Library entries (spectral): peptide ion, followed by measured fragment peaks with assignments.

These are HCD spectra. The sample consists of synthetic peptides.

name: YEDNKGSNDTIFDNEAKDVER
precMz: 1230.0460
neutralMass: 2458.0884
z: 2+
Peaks
147.402 (0.030)
147.410 (0.038)
147.428 (0.033)
147.445 (0.025)
153.230 (0.029)
175.118 (0.095) [y1]
192.190 (0.026)
195.324 (0.027)
225.093 (0.026)
251.445 (0.026)
297.948 (0.026)
304.160 (0.034) [y2]
403.230 (0.155) [y3]
441.870 (0.029)
518.256 (0.101) [y4]
580.977 (0.025)
637.095 (0.027)
639.948 (0.027)
646.352 (0.039) [y5]
650.278 (0.047) [b5]
663.764 (0.028)
707.296 (0.027) [b6]
717.388 (0.085) [y6]
738.481 (0.032)
775.851 (0.031)
794.332 (0.042) [b7]
840.474 (0.026)
907.413 (0.033)
931.345 (0.025)
960.472 (0.279) [y8]
969.461 (0.047) [y17(2+)]
995.413 (0.027)
1006.368 (0.028) [b9-NH3]
1009.649 (0.028)
1010.341 (0.025)
1018.472 (0.033)
1023.398 (0.156) [b9]
1026.484 (0.354) [y18(2+)]
1063.577 (0.029)
1075.494 (0.069) [y9]
1084.003 (0.114) [y19(2+)]
1202.541 (0.027)
1212.030 (0.029)
1212.534 (0.101)
1218.554 (0.033)
1221.043 (0.299) [precursor-H2O(2+)]
1221.544 (1.000) [precursor-NH3(2+)]
1223.584 (0.046)
1237.524 (0.073) [b11]
1436.698 (0.152) [y12]
1486.203 (0.025)
1499.627 (0.133) [b13]
1571.985 (0.027)
1613.184 (0.025)
1644.733 (0.027)
1753.839 (0.025)
1770.626 (0.024)
1809.821 (0.051) [y16]
1810.821 (0.070) [y16 M+1]
1817.069 (0.026)
1854.504 (0.028)
1941.872 (0.027)
1942.844 (0.034)
1970.191 (0.027)
Match confidence: 99%

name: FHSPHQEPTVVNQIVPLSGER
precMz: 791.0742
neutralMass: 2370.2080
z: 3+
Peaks
173.092 (0.019)
243.109 (0.035) [NQ internal]
285.134 (0.107) [b2]
329.680 (0.094) [y6(2+)]
342.176 (0.021) [VNQ internal]
356.192 (0.023) [NQI internal]
361.183 (0.022) [y3]
372.166 (0.026) [b3]
379.215 (0.034) [y7(2+)]
432.194 (0.023) [b7(2+)]
448.216 (0.036) [y4]
455.263 (0.036) [VNQI internal]
490.779 (0.019) [y9-H2O(2+)]
499.784 (0.032) [y9(2+)]
522.238 (0.028) [b9-H2O(2+)]
531.244 (0.058) [b9(2+)]
554.327 (0.017)
556.808 (0.060) [y10(2+)]
557.793 (0.018)
566.781 (0.062)
571.773 (0.093) [b10-H2O(2+)]
580.778 (0.224) [b10(2+)]
606.342 (0.021) [y11(2+)]
606.840 (0.024) [y11(2+) M+1]
616.316 (0.030)
630.312 (0.314) [b11(2+)]
658.352 (1.000) [y6]
678.828 (0.023)
687.334 (0.227) [b12(2+)]
695.848 (0.094)
734.337 (0.033) [b6]
737.367 (0.043)
742.364 (0.044) [b13-H2O(2+)]
742.853 (0.060) [b13-NH3(2+)]
751.363 (0.771) [b13(2+)]
754.927 (0.094) [y14(2+)]
755.918 (0.033)
757.421 (0.759) [y7]
779.395 (0.043)
781.877 (0.031)
782.389 (0.036)
785.078 (0.104) [precursor-H2O(3+)]
785.403 (0.621) [precursor-NH3(3+)]
785.890 (0.036)
793.907 (0.101)
794.409 (0.108)
798.899 (0.027) [b14-H2O(2+)]
799.395 (0.128) [b14-NH3(2+)]
807.906 (0.825) [b14(2+)]
819.452 (0.018) [y15(2+)]
843.443 (0.029)
848.442 (0.027) [b15-H2O(2+)]
848.930 (0.095) [b15-NH3(2+)]
857.440 (0.703) [b15(2+)]
863.379 (0.078) [b7]
870.505 (0.354) [y8]
998.562 (0.101) [y9]
1000.546 (0.030)
1044.047 (0.064) [y19(2+)]
1112.606 (0.150) [y10]
1160.548 (0.055) [b10]
1211.678 (0.045) [y11]
1259.617 (0.086) [b11]
1373.671 (0.019) [b12]
Match confidence: 99%